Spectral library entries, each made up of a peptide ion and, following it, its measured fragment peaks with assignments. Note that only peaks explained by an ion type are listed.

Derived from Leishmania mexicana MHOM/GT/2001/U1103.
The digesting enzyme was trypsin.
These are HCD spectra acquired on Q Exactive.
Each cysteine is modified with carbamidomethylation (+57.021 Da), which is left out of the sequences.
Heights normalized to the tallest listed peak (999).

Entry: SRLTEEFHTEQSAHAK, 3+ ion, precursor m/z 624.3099
> 218.150 213 [y2],
> 227.114 185 [b2-NH3],
> 355.208 133 [y3],
> 587.316 216 [b5],
> 615.793 145 [b10(2+)],
> 679.819 183 [b11(2+)],
> 688.358 252 [a6],
> 714.329 249 [b12-H2O(2+)],
> 716.359 999 [b6],
> 770.377 133 [y7],
> 835.428 400 [a7],
> 863.422 588 [b7],
> 871.424 289 [y8]
Probability correct: 99%

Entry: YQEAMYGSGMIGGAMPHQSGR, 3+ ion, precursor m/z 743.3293
> 201.086 113 [internal EA],
> 235.119 119 [internal PH],
> 258.108 88 [internal QE],
> 275.102 195 [b2-NH3],
> 292.129 394 [b2],
> 319.171 122 [y3],
> 329.148 89 [internal QEA],
> 332.128 70 [internal EAM],
> 333.123 82 [internal GSGM],
> 341.176 55 [y6(2+)],
> 421.171 125 [b3],
> 447.233 122 [y4],
> 492.210 81 [b4],
> 584.291 95 [y5],
> 664.320 128 [y6-NH3],
> 681.343 858 [y6],
> 812.383 190 [y7],
> 883.420 75 [y8],
> 940.444 200 [y9],
> 980.438 59 [y10-NH3],
> 997.462 999 [y10],
> 1110.546 335 [y11],
> 1241.590 57 [y12],
> 1242.591 57 [y12 isotope],
> 1298.608 106 [y13],
> 1385.640 68 [y14],
> 1442.670 114 [y15]
Probability correct: 99%

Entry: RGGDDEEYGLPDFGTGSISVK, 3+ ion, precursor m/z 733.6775
> 333.212 80 [y3],
> 386.177 85 [b4],
> 501.203 378 [b5],
> 590.352 145 [y6],
> 630.248 195 [b6],
> 691.397 65 [y7],
> 748.419 264 [y8],
> 759.291 619 [b7],
> 895.489 362 [y9],
> 951.376 207 [a9],
> 979.375 999 [b9],
> 1010.508 80 [y10],
> 1064.465 584 [a10],
> 1092.447 266 [b10],
> 1107.560 315 [y11]
Probability correct: 99%